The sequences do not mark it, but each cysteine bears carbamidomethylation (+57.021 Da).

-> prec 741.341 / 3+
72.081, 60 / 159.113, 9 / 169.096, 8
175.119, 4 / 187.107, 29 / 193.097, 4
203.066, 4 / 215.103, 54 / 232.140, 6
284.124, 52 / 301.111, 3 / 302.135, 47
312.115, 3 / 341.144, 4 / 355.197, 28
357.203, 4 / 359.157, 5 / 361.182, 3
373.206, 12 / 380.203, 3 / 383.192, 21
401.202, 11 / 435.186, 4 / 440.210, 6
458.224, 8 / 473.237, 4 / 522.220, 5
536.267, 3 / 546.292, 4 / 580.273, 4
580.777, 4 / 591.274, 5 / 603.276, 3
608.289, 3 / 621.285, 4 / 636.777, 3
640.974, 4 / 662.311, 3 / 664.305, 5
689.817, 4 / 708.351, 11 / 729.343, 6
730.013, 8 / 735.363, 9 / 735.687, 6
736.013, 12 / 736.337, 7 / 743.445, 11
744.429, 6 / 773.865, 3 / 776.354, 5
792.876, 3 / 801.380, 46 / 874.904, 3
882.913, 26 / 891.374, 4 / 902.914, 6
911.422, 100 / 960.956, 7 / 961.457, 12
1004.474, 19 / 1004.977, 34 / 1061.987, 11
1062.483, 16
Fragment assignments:
| m/z | ion |
|---|---|
| 175.119 | y1 +R |
| 232.140 | y2 +G |
| 361.182 | y3 +E |
| 591.274 | y5 +TE |
| 662.311 | y6 +A |
| 776.354 | y7 +N |
| 891.374 | y8 +D |
| 708.351 | y13^2+ |
| 801.380 | y15^2+ +GE |
| 882.913 | y16^2+ +Y |
| 911.422 | y17^2+ +G |
| 960.956 | y18^2+ +V |
| 640.974 | y18^3+ |
| 1004.474 | y19^2+ +S |
| 1061.987 | y20^2+ +D |
| 215.103 | b2 +VD |
| 302.135 | b3 +S |
| 401.202 | b4 +V |
| 458.224 | b5 +G |
| 621.285 | b6 +Y |
| 902.914 | y17-17^2+ |
| 284.124 | b3-18 |
| 383.192 | b4-18 |
| 440.210 | b5-18 |
| 603.276 | b6-18 |
| 187.107 | a2 |
| 373.206 | a4 |
| 203.066 | internal DS |
| 359.157 | internal DSVG |
| 72.081 | immonium V |
| 961.457 | y18^2+ iso1 |
| 1004.977 | y19^2+ iso1 |
| 1062.483 | y20^2+ iso1 |
Candidates, best first:
#1 VDSVGYGETRPVADNATEEGR [99%]
Modified residues: none
Formula: C91H144N28O37
Calculated mass: 2221.0247 Da
Share of listed intensity explained: 77%
Backbone bonds with an ion: 14 of 20
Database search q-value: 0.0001
Observed mass: 2221.001 Da

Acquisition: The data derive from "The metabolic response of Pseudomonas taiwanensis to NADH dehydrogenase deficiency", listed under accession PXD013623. Organism: Pseudomonas taiwanensis. Experimental condition: strain: VLB120; material: cells. The protease used was trypsin. Measurements were performed with 6550 iFunnel Q-TOF LC/MS as the instrument.